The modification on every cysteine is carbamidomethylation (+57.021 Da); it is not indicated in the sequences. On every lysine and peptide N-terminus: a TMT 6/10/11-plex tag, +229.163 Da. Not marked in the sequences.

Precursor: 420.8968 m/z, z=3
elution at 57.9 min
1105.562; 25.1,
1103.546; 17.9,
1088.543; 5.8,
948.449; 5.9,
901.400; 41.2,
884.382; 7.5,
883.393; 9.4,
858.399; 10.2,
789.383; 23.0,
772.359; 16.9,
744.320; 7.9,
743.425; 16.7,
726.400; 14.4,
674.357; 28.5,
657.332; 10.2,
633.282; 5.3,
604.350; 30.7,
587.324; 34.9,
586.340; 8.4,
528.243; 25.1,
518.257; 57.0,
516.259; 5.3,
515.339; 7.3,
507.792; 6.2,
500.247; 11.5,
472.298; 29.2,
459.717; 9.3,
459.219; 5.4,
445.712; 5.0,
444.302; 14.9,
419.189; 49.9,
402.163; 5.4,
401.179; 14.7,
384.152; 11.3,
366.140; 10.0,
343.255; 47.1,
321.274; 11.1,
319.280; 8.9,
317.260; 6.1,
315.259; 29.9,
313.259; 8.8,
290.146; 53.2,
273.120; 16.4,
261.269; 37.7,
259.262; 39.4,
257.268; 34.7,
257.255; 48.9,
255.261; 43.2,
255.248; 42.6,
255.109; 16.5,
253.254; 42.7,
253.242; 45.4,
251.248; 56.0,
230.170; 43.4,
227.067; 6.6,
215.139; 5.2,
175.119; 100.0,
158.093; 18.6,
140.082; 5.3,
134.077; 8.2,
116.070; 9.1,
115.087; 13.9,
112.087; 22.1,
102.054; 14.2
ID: LEDRVEDR [0.99]
PTMs: only the fixed ones; Formula: C49[13C]4H90N15[15N]O19; Intensity explained: 51%; Neutral mass: 1259.669 Da
Peak labels:
| m/z | ion |
|---|---|
| 175.12 | y1 |
| 290.15 | y2 |
| 419.19 | y3 |
| 518.26 | y4 |
| 674.36 | y5 |
| 789.38 | y6 |
| 459.72 | y7++ |
| 343.26 | b1 |
| 472.30 | b2 |
| 587.32 | b3 |
| 743.43 | b4 |
| 158.09 | y1-NH3 |
| 273.12 | y2-NH3 |
| 401.18 | y3-H2O |
| 402.16 | y3-NH3 |
| 500.25 | y4-H2O |
| 657.33 | y5-NH3 |
| 772.36 | y6-NH3 |
| 901.40 | y7-NH3 |
| 726.40 | b4-NH3 |
| 315.26 | a1 |
| 444.30 | a2 |
| 102.05 | immonium E |
| 112.09 | immonium R-NH3 |
| 230.17 | intact tag |

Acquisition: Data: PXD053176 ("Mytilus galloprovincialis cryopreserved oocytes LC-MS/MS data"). Sampled organism(s): Mytilus galloprovincialis. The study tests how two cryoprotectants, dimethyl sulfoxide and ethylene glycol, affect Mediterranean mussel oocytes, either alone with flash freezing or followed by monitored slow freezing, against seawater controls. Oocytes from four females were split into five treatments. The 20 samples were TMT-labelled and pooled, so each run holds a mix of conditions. Sample details: material: oocytes; multiplexed conditions: seawater control, DMSO 1.5 M, ethylene glycol 1.5 M, each cryoprotectant with flash freezing or monitored slow freezing; fraction: 2. Proteolysis: trypsin. Measurements were performed with LTQ Orbitrap Elite as the instrument.